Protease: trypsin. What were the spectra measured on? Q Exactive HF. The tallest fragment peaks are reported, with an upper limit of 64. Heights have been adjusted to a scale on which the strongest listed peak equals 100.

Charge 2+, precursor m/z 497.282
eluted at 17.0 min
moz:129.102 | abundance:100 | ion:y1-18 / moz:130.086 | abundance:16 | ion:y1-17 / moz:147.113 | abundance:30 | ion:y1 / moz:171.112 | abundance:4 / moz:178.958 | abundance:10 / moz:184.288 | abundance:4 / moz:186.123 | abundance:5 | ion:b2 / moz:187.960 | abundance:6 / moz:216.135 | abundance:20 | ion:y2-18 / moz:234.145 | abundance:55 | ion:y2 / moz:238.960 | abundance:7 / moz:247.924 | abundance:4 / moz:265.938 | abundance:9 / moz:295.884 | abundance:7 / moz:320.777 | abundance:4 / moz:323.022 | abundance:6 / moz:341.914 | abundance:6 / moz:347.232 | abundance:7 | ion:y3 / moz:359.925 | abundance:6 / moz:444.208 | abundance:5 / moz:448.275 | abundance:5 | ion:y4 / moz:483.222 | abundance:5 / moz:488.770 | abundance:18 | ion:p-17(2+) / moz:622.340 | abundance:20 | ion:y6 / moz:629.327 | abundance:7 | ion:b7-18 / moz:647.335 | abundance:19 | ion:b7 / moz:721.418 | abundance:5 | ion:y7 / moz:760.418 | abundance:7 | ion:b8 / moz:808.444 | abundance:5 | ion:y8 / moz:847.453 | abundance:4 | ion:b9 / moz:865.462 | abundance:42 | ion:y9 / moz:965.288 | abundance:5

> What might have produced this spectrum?
* KGSVSSTISK (0.99)

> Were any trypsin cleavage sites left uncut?
Cleavage did not occur after K1; the total is 1.